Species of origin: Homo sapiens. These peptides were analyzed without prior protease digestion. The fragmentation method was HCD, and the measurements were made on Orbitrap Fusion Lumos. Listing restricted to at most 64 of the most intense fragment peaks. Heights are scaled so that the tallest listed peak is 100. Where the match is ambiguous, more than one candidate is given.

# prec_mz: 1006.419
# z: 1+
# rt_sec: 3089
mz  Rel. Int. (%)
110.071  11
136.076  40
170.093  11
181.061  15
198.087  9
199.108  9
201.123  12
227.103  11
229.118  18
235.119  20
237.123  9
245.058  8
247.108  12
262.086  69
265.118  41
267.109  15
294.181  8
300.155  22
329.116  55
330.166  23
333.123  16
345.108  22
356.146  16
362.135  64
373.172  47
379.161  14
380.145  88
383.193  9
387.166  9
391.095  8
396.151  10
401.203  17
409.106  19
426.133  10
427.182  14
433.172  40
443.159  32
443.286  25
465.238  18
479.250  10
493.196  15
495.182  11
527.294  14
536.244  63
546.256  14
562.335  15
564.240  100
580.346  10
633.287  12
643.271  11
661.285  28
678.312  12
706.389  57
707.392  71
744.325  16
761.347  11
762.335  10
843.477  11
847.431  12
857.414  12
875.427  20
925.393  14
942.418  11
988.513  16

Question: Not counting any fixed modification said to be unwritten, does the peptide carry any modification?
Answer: Yes, report oxidation on M7.

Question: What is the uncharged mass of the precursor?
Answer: That works out to 1005.412 Da: (m/z − 1.00728) × 1.

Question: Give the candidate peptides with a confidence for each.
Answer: YTDLANM(+15.99)Y
Est. probability: 0.99

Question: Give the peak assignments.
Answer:
136.076  imm. Y
237.123  a2+
265.118  b2+
300.155  internal-DLA
329.116  y2+
330.166  internal-TDL
333.123  internal-ANM(+15.99)
379.161  y3-CH4SO+
380.145  b3+
401.203  internal-TDLA
443.159  y3+
546.256  b5-H2O+
661.285  b6-NH3+
678.312  b6+
761.347  b7-CH4SO+
942.418  precursor-CH4SO+

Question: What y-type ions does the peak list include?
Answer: y2 and y3.

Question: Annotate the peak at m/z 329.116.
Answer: Peak at m/z 329.116, assigned y2+: the last 2 residues (MY), charge 1+.

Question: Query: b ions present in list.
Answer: b2, b3 and b6.

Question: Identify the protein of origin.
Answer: Interferon-induced protein with tetratricopeptide repeats 5 (IFIT5, Q13325), residues 341 to 348.